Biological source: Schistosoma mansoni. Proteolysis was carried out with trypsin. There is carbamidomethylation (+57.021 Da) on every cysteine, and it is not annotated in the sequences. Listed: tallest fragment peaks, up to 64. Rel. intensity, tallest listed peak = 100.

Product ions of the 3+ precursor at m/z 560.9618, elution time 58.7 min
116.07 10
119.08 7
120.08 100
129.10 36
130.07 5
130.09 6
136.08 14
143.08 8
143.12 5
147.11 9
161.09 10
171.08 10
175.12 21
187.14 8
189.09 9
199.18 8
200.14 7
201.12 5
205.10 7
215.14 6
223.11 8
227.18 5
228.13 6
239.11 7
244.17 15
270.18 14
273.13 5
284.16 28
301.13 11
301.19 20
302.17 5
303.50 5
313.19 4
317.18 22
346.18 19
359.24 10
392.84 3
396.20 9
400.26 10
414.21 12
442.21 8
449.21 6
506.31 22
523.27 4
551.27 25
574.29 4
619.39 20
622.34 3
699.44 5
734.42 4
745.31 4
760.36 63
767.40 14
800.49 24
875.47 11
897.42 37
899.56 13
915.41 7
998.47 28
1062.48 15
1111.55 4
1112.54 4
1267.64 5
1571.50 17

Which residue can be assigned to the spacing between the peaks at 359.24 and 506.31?
A difference of 147.07 is observed; it matches phenylalanine (F), residue mass 147.07.

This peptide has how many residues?
14 amino acid residues.

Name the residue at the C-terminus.
Arginine, R.

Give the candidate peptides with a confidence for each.
FGISREEQDLFALR
Conf.: 99%

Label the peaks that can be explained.
120.08,immonium F
175.12,y1
205.10,b2
359.24,y3
506.31,y4
619.39,y5
734.42,y6
767.40,y13(2+)
1062.48,b9
Another precursor seems to contribute: HYIHVLNLNTHVTSLVVGPK/4 at m/z 561.07, with y1 147.11, y2 244.17, b2 301.13, y3 301.19, y4 400.26, b3 414.21, b4 551.27, y7 699.44, y8 800.49, y9 899.56